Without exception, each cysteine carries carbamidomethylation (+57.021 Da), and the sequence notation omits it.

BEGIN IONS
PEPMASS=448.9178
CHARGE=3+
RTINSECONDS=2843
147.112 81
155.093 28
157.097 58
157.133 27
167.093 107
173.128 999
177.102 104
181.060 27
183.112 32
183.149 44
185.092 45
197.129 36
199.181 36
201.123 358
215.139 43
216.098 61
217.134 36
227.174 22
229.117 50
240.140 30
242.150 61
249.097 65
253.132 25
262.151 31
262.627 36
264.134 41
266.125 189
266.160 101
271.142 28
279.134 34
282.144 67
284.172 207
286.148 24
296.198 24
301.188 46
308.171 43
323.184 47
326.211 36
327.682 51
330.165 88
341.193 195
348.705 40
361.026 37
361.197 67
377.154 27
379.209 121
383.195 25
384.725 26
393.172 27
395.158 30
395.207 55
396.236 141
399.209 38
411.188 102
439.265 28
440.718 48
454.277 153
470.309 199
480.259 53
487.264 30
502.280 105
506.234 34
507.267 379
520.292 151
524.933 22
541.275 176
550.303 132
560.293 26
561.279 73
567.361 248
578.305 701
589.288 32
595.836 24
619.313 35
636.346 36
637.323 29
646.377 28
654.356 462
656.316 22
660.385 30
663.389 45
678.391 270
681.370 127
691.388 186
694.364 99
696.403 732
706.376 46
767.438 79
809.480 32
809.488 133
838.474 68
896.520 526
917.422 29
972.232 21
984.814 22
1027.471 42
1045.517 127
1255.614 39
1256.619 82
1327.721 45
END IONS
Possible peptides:
1) HQLQALLQEHK, 99%
Elemental formula: C59H97N19O17 | Precursor error: +0.4 ppm | Explained intensity: 31% | Bonds covered: 8 of 10 | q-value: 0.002 | Specificity: one end was not made by the enzyme | Residues the ladder does not order: H1-Q2, Q8-E9
Fragment annotation:
b5 578.305
y5 654.356
b4 507.267
y2 284.172
b2 266.125
b6 691.388
y4 541.275
b3 379.209
y2-H2O 266.160
y1 147.112
y6 767.438
b5-NH3 561.279
y7 838.474
b3-H2O 361.197
b2-NH3 249.097
y3-H2O 395.207
y5++ 327.682
a6 663.389
y5-H2O 636.346
y4-NH3++ 262.627
y4++ 271.142
b5-H2O 560.293

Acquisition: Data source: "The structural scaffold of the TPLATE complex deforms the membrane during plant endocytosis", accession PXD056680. The analysed material came from Arabidopsis thaliana. Purified TPLATE complex crosslinked with DSSO in solution, reduced, alkylated, Trypsin/LysC digested; nanoLC on 50 cm μPAC C18 column, Orbitrap Fusion Lumos data-dependent acquisition with stepped HCD. The sample was digested using trypsin. MS/MS fragmentation: HCD.